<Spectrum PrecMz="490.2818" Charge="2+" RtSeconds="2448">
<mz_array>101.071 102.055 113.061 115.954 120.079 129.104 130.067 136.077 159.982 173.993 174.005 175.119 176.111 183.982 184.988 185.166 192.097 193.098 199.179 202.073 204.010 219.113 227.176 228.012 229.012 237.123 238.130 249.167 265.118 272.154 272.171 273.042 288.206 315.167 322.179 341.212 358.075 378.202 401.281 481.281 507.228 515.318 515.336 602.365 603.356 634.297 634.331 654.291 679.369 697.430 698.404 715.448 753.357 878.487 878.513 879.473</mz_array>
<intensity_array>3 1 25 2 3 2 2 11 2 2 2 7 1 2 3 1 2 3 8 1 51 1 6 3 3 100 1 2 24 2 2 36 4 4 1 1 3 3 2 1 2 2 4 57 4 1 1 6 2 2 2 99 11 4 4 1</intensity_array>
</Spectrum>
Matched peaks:
136.077 → Y immonium
175.119 → y1
199.179 → internal LI-CO
227.176 → internal LI
237.123 → a2
265.118 → b2
288.206 → y2
315.167 → internal LSN
378.202 → b3
401.281 → y3
481.281 → precursor-H2O^2
515.336 → y4
602.365 → y5
697.430 → y6-H2O
715.448 → y6
878.513 → y7
Best hit: TYLSNLIR
Conf.: secure
Elemental formula: C44H74N12O13; Precursor error: -0.8 ppm; Matched intensity: 63%; Cleavages seen: 7 of 7; Neutral mass: 978.549 Da; Order not shown by the fragments: none

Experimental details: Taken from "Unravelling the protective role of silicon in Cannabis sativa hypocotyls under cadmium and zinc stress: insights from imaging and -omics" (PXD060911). Species of origin: Cannabis sativa. Sample conditions: material: hypocotyl; treatment: control. Digestion: trypsin. Data were collected with CID fragmentation on TripleTOF 6600.